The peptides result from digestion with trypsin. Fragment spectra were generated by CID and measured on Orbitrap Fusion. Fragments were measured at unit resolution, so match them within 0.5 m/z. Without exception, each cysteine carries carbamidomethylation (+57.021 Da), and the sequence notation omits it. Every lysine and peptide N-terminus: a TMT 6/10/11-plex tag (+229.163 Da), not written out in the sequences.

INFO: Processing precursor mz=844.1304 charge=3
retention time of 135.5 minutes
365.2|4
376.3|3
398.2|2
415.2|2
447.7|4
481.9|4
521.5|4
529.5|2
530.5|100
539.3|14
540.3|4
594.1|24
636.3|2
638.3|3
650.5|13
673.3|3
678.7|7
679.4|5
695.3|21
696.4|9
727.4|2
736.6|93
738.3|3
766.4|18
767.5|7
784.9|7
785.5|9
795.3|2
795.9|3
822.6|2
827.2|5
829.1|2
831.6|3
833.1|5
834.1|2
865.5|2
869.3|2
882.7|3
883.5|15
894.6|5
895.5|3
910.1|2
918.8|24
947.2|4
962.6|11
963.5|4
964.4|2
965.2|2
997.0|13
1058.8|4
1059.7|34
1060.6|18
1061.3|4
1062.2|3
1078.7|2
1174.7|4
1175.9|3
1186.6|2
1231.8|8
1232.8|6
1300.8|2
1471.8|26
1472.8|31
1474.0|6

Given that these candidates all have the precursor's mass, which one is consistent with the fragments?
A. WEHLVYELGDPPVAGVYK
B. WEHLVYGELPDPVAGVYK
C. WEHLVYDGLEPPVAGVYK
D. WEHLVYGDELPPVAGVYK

The answer is WEHLVYELGDPPVAGVYK, option A. Matched b and y ions per candidate: 30 for A, 22 for B, 23 for C and 24 for D.

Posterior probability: 0.99
Interpreted peaks: 530.5 y(8) 2+; 736.6 b(10) 2+; 1059.7 y(8); 1471.8 b(10); 594.1 b(7) 2+; 918.8 b(14) 2+; 695.3 y(4); 766.4 y(5); 1060.6 y(8) iso1; 883.5 b(13) 2+; 539.3 y(2); 650.5 b(8) 2+; 962.6 y(7); 696.4 y(4) iso1; 1231.8 y(10); 767.5 y(5) iso1; 784.9 b(11) 2+; 1232.8 y(10) iso1; 894.6 b(5); 947.2 b(15) 2+; 1174.7 y(9); 540.3 y(2) iso1; 447.7 b(5) 2+; 963.5 y(7) iso1; 481.9 y(7) 2+; 376.3 y(1); 638.3 y(3); 895.5 b(5) iso1; 1175.9 y(9) iso1; 865.5 y(6); 795.3 b(4); 529.5 b(6) 2+; 1186.6 b(7); 398.2 b(4) 2+